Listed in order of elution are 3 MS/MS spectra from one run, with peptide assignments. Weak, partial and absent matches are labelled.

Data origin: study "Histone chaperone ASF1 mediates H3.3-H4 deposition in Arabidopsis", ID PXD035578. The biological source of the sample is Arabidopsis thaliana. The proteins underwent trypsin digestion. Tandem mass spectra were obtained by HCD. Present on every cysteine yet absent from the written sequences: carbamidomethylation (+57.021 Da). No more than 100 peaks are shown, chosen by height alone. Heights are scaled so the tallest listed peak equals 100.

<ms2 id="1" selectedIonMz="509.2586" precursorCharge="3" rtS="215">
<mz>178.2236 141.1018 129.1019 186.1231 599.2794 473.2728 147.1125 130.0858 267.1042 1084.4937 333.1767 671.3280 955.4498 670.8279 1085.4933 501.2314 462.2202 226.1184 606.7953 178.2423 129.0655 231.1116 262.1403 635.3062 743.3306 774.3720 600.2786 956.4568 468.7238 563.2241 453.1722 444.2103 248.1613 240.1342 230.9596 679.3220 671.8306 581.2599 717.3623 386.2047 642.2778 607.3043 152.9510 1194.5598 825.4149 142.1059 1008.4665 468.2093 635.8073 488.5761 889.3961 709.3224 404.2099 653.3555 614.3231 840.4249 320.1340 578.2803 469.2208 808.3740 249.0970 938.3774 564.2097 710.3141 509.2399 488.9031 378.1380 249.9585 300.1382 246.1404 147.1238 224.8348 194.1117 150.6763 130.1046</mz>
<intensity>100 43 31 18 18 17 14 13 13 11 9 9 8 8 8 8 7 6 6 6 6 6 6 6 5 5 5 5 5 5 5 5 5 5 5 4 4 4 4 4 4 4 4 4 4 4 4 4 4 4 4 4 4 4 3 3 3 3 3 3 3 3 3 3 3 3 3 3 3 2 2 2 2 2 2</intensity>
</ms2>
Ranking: unknown

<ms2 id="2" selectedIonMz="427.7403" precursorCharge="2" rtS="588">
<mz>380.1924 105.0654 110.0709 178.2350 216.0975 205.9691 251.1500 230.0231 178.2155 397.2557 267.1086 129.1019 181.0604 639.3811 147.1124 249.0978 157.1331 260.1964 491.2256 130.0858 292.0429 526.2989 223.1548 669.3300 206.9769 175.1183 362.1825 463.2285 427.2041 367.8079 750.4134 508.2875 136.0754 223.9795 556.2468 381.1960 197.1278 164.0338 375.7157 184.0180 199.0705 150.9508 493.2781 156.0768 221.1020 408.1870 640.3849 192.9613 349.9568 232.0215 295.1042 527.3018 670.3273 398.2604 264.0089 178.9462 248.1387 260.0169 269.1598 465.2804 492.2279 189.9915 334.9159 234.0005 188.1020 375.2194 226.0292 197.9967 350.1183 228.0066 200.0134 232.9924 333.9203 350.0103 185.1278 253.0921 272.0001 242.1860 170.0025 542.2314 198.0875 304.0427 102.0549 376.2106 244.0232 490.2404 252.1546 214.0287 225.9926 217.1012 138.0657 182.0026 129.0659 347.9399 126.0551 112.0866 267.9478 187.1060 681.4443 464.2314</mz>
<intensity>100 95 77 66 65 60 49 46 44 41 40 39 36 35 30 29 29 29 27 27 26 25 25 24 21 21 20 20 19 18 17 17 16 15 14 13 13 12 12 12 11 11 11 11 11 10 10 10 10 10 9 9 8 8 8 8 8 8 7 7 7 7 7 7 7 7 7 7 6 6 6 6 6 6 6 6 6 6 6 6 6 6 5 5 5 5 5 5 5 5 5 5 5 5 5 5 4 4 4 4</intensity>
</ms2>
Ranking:
  SQLEHLK [85%]
  something else [15%]
Share of listed intensity explained: 36% | Bond coverage: 5 of 6
Peaks accounted for:
102.0549 → imm(E)
110.0709 → imm(H)
129.1019 → y1-H2O
130.0858 → y1-NH3
147.1124 → y1
188.1020 → a2
198.0875 → b2-H2O
199.0705 → b2-NH3
216.0975 → b2
217.1012 → b2 M+1
242.1860 → y2-H2O
260.1964 → y2
362.1825 → int LEH-H2O
375.2194 → y6-H2O 2+
380.1924 → int LEH
381.1960 → int LEH M+1
397.2557 → y3
398.2604 → y3 M+1
493.2781 → int LEHL
508.2875 → y4-H2O
526.2989 → y4
527.3018 → y4 M+1
639.3811 → y5
640.3849 → y5 M+1
750.4134 → y6-NH3

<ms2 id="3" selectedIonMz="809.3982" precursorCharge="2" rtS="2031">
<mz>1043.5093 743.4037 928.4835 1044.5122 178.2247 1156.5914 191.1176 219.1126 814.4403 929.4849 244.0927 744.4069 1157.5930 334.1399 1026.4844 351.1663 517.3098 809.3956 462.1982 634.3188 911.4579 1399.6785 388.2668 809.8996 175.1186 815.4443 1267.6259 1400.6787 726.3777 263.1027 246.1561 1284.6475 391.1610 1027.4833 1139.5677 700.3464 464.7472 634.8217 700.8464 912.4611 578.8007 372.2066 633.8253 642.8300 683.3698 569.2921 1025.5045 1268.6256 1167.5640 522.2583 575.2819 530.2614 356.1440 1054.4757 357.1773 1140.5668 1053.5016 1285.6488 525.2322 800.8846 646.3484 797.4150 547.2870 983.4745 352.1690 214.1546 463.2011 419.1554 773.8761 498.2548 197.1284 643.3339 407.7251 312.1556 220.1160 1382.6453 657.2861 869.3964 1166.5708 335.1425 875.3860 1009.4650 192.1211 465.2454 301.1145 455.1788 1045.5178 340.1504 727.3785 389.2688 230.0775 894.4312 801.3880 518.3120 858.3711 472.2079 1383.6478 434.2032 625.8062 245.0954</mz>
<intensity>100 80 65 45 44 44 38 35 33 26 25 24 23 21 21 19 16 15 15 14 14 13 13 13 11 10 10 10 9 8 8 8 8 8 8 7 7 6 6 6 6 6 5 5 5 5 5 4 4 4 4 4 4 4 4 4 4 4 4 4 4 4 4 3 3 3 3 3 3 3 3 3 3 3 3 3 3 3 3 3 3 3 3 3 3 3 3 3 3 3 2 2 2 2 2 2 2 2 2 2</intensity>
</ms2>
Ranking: not identified